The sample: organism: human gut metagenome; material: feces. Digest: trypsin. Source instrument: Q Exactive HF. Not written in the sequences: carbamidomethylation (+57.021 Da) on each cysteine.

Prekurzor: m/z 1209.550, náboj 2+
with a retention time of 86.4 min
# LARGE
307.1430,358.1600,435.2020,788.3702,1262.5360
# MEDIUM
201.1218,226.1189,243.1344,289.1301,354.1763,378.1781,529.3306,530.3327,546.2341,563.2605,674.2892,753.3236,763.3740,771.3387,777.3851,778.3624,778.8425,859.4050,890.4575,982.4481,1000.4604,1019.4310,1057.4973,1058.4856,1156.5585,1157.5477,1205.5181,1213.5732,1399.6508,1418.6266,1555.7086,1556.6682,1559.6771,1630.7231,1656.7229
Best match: IEDISGFTHGVGWCAPQQGACK
Confidence in the match: secure, 99%
Mods: only the fixed ones
Elemental formula: C104H156N30O33S2
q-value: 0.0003
Order taken from the database: I1-E2, I4-F7, P16-Q17, C21-K22
Ion assignments: 201.1218 [internal-IS]; 226.1189 [internal-PQ]; 243.1344 [b2]; 289.1301 [y2-H2O]; 307.1430 [y2]; 354.1763 [internal-PQQ]; 358.1600 [b3]; 378.1781 [y3]; 435.2020 [y4]; 546.2341 [y5-NH3]; 563.2605 [y5]; 674.2892 [y6-NH3]; 771.3387 [y7-NH3]; 788.3702 [y7]; 859.4050 [y8]; 982.4481 [b9-H2O]; 1000.4604 [b9]; 1019.4310 [y9]; 1057.4973 [b10]; 1156.5585 [b11]; 1205.5181 [y10]; 1213.5732 [b12]; 1262.5360 [y11]; 1399.6508 [b13]; 1418.6266 [y13]; 1555.7086 [y14]; 1559.6771 [b14]; 1630.7231 [b15]; 1656.7229 [y15]